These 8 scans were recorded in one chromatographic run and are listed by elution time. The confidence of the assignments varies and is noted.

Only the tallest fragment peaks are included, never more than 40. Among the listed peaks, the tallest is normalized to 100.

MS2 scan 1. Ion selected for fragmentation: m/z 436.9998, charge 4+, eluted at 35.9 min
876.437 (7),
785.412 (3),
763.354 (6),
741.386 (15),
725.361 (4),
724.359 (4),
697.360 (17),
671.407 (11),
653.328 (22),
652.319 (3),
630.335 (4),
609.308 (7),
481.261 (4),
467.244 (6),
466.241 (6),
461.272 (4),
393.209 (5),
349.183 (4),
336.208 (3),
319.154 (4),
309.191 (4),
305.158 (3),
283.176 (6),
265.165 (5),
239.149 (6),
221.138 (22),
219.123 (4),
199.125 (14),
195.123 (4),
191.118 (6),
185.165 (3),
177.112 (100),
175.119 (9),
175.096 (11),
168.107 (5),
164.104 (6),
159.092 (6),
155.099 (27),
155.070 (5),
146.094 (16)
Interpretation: VLMRVDFNVPIKEGK (prob. 0.60)
Peak identities:
- 461.27: y_4
- 671.41: y_6
- 336.21: y_6++
- 697.36: b_6-NH3
- 349.18: b_6-NH3++
- 185.17: a_2

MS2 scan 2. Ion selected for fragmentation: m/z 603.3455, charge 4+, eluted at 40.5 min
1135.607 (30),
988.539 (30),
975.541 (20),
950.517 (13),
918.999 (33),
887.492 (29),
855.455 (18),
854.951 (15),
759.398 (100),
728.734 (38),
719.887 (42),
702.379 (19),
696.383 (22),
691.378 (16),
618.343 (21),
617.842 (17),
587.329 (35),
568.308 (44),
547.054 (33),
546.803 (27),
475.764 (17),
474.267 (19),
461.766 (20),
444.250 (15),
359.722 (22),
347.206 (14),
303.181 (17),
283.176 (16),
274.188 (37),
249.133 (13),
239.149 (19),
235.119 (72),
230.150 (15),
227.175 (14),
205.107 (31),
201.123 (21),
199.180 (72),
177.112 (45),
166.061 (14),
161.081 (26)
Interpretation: LLPHIKGNVGFVFTKGDLAEVR (prob. 0.99)
Calculated mass: 2409.3532 Da | Explained intensity: 71% | Order taken from the database: G7-V9, D17-L18, A19-E20, V21-R22
Peak identities:
- 274.19: y_2
- 474.27: y_4
- 702.38: y_6
- 759.40: y_7
- 887.49: y_8
- 444.25: y_8++
- 988.54: y_9
- 1135.61: y_10
- 568.31: y_10++
- 617.84: y_11++
- 691.38: y_12++
- 719.89: y_13++
- 854.95: y_16++
- 919.00: y_17++
- 975.54: y_18++
- 696.38: y_19+++
- 728.73: y_20+++
- 546.80: y_20++++
- 227.18: b_2
- 199.18: a_2
- 230.15: TK internal
- 235.12: PH internal
- 547.05: y_20++++ 13C
- 618.34: y_11++ 13C
- 855.46: y_16++ 13C

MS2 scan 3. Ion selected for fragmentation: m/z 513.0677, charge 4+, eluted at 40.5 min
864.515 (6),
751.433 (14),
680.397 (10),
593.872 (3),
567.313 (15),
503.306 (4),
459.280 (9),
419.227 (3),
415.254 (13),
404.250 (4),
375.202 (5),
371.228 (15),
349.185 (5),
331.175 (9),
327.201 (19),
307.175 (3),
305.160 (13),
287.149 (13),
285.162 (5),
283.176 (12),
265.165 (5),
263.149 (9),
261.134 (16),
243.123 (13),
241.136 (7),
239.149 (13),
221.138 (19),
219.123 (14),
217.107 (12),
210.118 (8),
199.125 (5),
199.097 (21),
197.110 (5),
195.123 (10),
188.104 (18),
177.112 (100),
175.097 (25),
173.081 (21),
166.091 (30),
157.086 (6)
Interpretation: FKVVKVANVSLLALYKEK (prob. 0.90)
Calculated mass: 2048.2398 Da | Explained intensity: 9% | Order taken from the database: F1-L11, K16-K18
Peak identities:
- 404.25: y_3
- 567.31: y_4
- 680.40: y_5
- 751.43: y_6
- 864.52: y_7

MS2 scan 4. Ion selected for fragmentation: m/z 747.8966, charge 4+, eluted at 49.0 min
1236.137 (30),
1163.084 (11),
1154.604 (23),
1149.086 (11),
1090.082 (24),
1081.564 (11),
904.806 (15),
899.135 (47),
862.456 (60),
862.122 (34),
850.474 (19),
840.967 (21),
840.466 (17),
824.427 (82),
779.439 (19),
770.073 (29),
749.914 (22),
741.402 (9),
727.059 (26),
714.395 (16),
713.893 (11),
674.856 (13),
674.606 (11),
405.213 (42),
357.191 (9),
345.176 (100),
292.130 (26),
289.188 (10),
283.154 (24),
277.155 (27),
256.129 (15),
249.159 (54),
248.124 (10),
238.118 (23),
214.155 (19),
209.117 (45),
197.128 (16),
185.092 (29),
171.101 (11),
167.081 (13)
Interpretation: IYQIYEGTSQIQRLIISRNMYEAAK (prob. 0.90)
Calculated mass: 2987.5539 Da | Explained intensity: 45% | Order taken from the database: I1-Y2, G7-E22, A23-K25
Peak identities:
- 289.19: y_3
- 1090.08: y_19++
- 727.06: y_19+++
- 1154.60: y_20++
- 770.07: y_20+++
- 1236.14: y_21++
- 824.43: y_21+++
- 862.12: y_22+++
- 904.81: y_23+++
- 277.16: b_2
- 405.21: b_3
- 1081.56: y_19-NH3++
- 249.16: a_2
- 862.46: y_22+++ 13C

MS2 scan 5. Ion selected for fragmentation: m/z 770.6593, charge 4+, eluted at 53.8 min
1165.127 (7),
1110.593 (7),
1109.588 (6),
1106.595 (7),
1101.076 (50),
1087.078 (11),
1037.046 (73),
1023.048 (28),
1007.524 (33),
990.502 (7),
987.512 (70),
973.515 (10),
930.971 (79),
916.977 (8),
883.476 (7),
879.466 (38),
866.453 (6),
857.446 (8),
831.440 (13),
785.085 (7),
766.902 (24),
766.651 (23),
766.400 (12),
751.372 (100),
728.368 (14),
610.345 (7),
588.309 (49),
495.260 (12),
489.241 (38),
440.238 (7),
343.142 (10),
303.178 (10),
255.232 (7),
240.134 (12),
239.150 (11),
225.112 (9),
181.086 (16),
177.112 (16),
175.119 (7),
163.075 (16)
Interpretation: AVANRTDAC[+57.0215]FIRVIGSELVQKYVGEGAR (prob. 0.90)
Calculated mass: 3078.6033 Da | Explained intensity: 79% | Order taken from the database: A1-D7, A8-S16, G26-A27
Peak identities:
- 175.12: y_1
- 303.18: y_3
- 489.24: y_5
- 588.31: y_6
- 751.37: y_7
- 879.47: y_8
- 440.24: y_8++
- 1007.52: y_9
- 1106.60: y_10
- 610.35: y_11++
- 728.37: b_7
- 866.45: b_16++
- 930.97: b_17++
- 987.51: b_18++
- 1037.05: b_19++
- 1101.08: b_20++
- 1165.13: b_21++
- 831.44: b_22+++
- 883.48: b_24+++
- 990.50: y_9-NH3
- 857.45: b_16-H2O++
- 766.40: p-NH3++++
- 766.65: p-NH3++++ 13C
- 766.90: p-NH3++++ 13C2

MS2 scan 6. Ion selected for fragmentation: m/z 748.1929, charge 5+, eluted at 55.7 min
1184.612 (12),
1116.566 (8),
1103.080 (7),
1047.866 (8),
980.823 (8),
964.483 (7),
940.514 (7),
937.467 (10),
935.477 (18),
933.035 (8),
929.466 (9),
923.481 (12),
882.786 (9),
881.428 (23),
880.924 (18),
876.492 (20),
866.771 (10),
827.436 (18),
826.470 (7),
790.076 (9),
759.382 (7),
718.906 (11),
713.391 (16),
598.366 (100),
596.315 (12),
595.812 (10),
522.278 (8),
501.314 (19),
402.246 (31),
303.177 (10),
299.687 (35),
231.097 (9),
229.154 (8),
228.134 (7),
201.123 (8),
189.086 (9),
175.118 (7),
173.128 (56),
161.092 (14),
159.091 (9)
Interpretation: SIPGLTERFELFVAKKEIC[+57.0215]NAYTELNDPVVQR (prob. 0.90)
Calculated mass: 3735.9294 Da | Explained intensity: 52% | Order taken from the database: S1-I2, P3-E24
Peak identities:
- 175.12: y_1
- 303.18: y_2
- 402.25: y_3
- 501.31: y_4
- 598.37: y_5
- 299.69: y_5++
- 713.39: y_6
- 827.44: y_7
- 940.51: y_8
- 201.12: b_2
- 173.13: a_2
- 228.13: LN internal
- 231.10: TE internal

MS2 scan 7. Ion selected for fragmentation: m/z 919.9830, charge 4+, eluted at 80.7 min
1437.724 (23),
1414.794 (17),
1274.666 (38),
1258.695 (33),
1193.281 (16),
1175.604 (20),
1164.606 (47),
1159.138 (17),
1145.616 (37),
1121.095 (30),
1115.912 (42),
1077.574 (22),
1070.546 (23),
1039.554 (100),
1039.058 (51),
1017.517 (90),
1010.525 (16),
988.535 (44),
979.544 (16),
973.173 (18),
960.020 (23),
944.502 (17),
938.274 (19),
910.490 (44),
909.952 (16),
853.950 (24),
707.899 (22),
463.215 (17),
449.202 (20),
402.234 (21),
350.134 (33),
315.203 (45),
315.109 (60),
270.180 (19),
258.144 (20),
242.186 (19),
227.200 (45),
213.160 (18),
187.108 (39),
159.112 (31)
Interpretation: VSFDLSLARGLDYYTGVIYEGVLKGESATVASPAK (prob. 0.90)
Calculated mass: 3675.9036 Da | Explained intensity: 69% | Order taken from the database: F3-D4, L5-D12, Y19-E20, G21-V22, G25-A31, P33-K35
Peak identities:
- 315.20: y_3
- 402.23: y_4
- 1017.52: y_11
- 1145.62: y_12
- 1258.70: y_13
- 1414.79: y_15
- 707.90: y_15++
- 853.95: y_17++
- 910.49: y_18++
- 960.02: y_19++
- 988.54: y_20++
- 1039.06: y_21++
- 1193.28: y_34+++
- 187.11: b_2
- 449.20: b_4
- 1274.67: b_12
- 1437.72: b_13
- 979.54: y_20-H2O++
- 159.11: a_2
- 213.16: VI internal
- 242.19: LK internal
- 258.14: TGV internal
- 270.18: GVI internal
- 350.13: SFD internal
- 463.22: SFDL internal
- 1039.55: y_21++ 13C

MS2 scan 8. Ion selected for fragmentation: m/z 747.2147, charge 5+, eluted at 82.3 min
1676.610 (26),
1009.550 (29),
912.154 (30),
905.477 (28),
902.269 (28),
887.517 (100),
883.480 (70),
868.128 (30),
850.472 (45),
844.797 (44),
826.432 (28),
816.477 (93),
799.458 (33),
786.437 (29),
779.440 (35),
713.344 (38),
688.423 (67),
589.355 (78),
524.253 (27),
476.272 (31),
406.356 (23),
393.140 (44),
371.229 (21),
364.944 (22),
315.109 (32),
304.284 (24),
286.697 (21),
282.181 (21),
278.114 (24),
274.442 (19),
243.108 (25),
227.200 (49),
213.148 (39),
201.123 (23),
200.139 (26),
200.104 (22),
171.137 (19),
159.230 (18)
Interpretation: YNDPIYVKLEKLDIMIRLANQSNIAQVLSELK (prob. 0.60)
Peak identities:
- 476.27: y_4
- 589.36: y_5
- 688.42: y_6
- 816.48: y_7
- 887.52: y_8
- 278.11: b_2
- 393.14: b_3
- 371.23: y_3-H2O
- 799.46: y_7-NH3

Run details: The biological source of the sample is Drosophila melanogaster. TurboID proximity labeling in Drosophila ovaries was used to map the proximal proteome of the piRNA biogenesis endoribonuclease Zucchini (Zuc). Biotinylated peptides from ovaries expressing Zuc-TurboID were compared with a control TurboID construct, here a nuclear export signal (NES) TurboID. The sample: material: ovary; extract: streptavidin-enriched biotinylated peptides. Cleavage enzyme: trypsin. Instrument: Orbitrap Eclipse, HCD.